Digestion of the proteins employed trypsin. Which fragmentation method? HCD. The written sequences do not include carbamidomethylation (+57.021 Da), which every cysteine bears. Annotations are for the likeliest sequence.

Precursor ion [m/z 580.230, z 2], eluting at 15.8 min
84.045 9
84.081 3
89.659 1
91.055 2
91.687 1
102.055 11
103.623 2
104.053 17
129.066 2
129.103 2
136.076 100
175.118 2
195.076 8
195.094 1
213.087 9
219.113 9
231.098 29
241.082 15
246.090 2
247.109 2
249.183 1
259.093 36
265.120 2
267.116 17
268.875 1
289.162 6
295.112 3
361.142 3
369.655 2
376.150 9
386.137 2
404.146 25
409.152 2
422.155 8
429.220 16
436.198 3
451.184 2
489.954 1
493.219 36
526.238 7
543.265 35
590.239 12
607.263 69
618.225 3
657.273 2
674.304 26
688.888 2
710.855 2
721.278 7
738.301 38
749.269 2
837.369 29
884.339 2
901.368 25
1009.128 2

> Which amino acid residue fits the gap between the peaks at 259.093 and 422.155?
Gap of 163.062 observed, consistent with residue mass 163.063 for tyrosine (Y).

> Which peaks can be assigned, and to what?
84.045 imm(E-H2O); 102.055 a1; 104.053 imm(M); 136.076 imm(Y); 175.118 y1; 231.098 a2; 241.082 b2-H2O; 246.090 internal MN; 247.109 y4++; 259.093 b2; 267.116 internal YM-CO; 289.162 y2; 295.112 internal YM; 361.142 y6-NH3++; 369.655 y6++; 404.146 b3-H2O; 409.152 internal YMN; 422.155 b3; 429.220 y4-CH4SO; 436.198 y3; 451.184 y7++; 493.219 y4; 543.265 y5-CH4SO; 590.239 y5-NH3; 607.263 y5; 674.304 y6-CH4SO; 721.278 y6-NH3; 738.301 y6; 837.369 y7-CH4SO; 884.339 y7-NH3; 901.368 y7

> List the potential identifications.
#1 EEYMNGM(+15.99)NR, 0.99